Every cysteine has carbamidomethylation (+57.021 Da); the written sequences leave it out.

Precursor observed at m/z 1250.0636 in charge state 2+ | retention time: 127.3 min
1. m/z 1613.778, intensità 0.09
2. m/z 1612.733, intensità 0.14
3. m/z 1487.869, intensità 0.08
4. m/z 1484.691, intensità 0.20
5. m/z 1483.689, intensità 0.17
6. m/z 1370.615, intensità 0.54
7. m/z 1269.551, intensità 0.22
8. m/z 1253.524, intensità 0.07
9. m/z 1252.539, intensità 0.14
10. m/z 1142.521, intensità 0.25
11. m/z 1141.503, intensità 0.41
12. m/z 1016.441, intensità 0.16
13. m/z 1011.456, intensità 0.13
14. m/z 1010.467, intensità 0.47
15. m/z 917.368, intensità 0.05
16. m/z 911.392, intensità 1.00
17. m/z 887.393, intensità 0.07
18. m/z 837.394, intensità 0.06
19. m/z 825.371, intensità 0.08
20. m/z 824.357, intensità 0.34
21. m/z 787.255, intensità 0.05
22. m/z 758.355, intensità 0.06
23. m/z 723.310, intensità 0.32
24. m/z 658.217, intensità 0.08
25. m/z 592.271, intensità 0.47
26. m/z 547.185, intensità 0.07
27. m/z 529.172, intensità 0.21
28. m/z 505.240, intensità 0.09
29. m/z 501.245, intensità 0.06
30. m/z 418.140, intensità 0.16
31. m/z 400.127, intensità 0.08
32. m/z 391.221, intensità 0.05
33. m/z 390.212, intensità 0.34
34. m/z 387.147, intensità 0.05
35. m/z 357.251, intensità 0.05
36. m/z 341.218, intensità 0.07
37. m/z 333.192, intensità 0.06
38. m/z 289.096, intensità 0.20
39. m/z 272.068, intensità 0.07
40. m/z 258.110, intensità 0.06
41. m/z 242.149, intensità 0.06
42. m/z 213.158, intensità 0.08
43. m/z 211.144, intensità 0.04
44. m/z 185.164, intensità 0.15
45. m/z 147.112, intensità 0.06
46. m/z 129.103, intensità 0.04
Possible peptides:
- VLQCQEEELTQMVSTMSDGWK (99%)
Elemental formula: C104H167N27O38S3
Calculated monoisotopic mass: 2498.1127 Da
Precursor mass error: -0.0 ppm
Bond coverage: 18 of 20
Observed mass: 2498.113 Da
Residues the ladder does not order: V1-L2, Q5-E6
Labelled peaks: 129.103 y1-H2O, 147.112 y1, 185.164 a2, 213.158 b2, 242.149 internal LQ, 258.110 internal QE, 289.096 internal QC, 333.192 y2, 341.218 b3, 390.212 y3, 400.127 internal CQE-H2O, 418.140 internal CQE, 501.245 b4, 505.240 y4, 547.185 internal CQEE, 592.271 y5, 723.310 y6, 758.355 b6, 824.357 y7, 887.393 b7, 911.392 y8, 1010.467 y9, 1016.441 b8, 1141.503 y10, 1252.539 y11-NH3, 1269.551 y11, 1370.615 y12, 1483.689 y13, 1484.691 y13 13C, 1612.733 y14

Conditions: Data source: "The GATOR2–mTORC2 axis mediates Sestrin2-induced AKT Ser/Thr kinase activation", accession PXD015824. Derived from Homo sapiens. HepG2 lysates (CHAPS buffer) Flag-bead pull-down, on-bead reduction, alkylation, trypsin digestion, C18 desalting; nano-LC on 50 cm PepMap C18, 180 min gradient; Orbitrap Fusion, data-dependent CID MS/MS, top speed. The sample: strain: HepG2; material: cell lysate; extract: anti-Flag pull-down; time: 24 h after adenovirus. The peptides result from digestion with trypsin. Precursors were fragmented using HCD; instrument: Orbitrap Fusion.